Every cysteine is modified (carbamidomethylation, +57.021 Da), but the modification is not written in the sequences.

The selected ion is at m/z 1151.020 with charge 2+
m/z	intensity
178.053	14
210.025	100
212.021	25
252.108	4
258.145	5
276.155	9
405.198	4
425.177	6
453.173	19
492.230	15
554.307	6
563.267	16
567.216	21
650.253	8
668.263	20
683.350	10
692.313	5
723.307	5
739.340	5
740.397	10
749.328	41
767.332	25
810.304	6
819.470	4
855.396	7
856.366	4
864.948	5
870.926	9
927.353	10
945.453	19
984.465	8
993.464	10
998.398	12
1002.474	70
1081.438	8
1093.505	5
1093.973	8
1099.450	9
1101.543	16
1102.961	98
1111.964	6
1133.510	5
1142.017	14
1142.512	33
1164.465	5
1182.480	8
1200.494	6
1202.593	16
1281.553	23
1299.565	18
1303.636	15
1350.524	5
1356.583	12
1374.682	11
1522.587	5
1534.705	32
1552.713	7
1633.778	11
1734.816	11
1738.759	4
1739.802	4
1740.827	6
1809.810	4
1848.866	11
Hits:
* DAEHNTVCATTVGPVGEASEEK | secure
Modified residues: only the fixed ones
Molecular formula: C93H149N27O39S
Calculated monoisotopic mass: 2300.0227 Da
Cleavages seen: 18 of 21
Taxon: Mus musculus
Precursor neutral mass: 2300.025 Da
Residues whose order the peaks leave open: A2-E3, P14-V15, E21-K22
Fragment matches:
178.053	14	n/a
210.025	100	n/a
212.021	25	n/a
252.108	4	internal HN
258.145	5	y2-H2O
276.155	9	y2
405.198	4	y3
425.177	6	a4
453.173	19	b4
492.230	15	y4
554.307	6	n/a
563.267	16	y5
567.216	21	b5
650.253	8	b6-H2O
668.263	20	b6
683.350	10	n/a
692.313	5	y6
723.307	5	n/a
739.340	5	a7
740.397	10	n/a
749.328	41	y7
767.332	25	b7
810.304	6	n/a
819.470	4	n/a
855.396	7	n/a
856.366	4	n/a
864.948	5	n/a
870.926	9	n/a
927.353	10	n/a
945.453	19	y9
984.465	8	y10-H2O
993.464	10	y19^2+
998.398	12	b9
1002.474	70	y10
1081.438	8	b10-H2O
1093.505	5	y21^2+
1093.973	8	n/a
1099.450	9	b10
1101.543	16	y11
1102.961	98	n/a
1111.964	6	n/a
1133.510	5	n/a
1142.017	14	precursor-H2O^2+
1142.512	33	precursor-NH3^2+
1164.465	5	n/a
1182.480	8	b11-H2O
1200.494	6	b11
1202.593	16	y12
1281.553	23	b12-H2O
1299.565	18	b12
1303.636	15	y13
1350.524	5	n/a
1356.583	12	b13
1374.682	11	y14
1522.587	5	n/a
1534.705	32	y15
1552.713	7	b15
1633.778	11	y16
1734.816	11	y17
1738.759	4	b17
1739.802	4	n/a
1740.827	6	n/a
1809.810	4	b18
1848.866	11	y18

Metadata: The specimen is from Mus musculus. Sample conditions: strain: E14TG2a embryonic stem cells; material: nuclear extract; genotype: 3xHA-E2F6 expressing; treatment: anti-HA immunoprecipitation. The measurements were made on Q Exactive Plus.